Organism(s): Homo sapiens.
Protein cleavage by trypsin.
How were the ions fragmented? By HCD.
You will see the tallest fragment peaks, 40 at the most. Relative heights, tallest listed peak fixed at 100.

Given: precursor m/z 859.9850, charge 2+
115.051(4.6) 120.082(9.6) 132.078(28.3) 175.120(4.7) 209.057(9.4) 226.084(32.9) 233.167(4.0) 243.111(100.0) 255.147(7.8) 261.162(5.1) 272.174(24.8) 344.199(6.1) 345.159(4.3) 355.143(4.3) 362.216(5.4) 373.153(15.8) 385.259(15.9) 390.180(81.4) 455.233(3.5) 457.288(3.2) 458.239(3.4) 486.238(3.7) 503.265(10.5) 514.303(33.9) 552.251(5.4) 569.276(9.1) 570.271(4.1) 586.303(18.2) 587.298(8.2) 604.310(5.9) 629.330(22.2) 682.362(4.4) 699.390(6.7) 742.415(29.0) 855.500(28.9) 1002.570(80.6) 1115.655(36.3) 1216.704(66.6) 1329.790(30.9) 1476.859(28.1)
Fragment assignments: {"y1": 175.120, "y2": 272.174, "y3": 385.259, "y4": 514.303, "y5": 629.330, "y6": 742.415, "y7": 855.500, "y8": 1002.570, "y9": 1115.655, "y10": 1216.704, "y11": 1329.790, "y12": 1476.859, "b2": 243.111, "b3": 390.180, "b4": 503.265, "b5": 604.310, "y2-NH3": 255.147, "b2-NH3": 226.084, "b3-NH3": 373.153, "b4-NH3": 486.238, "b5-H2O": 586.303, "b6-H2O": 699.390, "int FL-CO": 233.167, "int FL": 261.162, "imm. F": 120.082}
Likeliest peptide: NQFLTIFILDELPR (firm)
PTMs: none; Calculated mass: 1717.9403 Da; Matched intensity: 87%; Backbone bonds with an ion: 12 of 13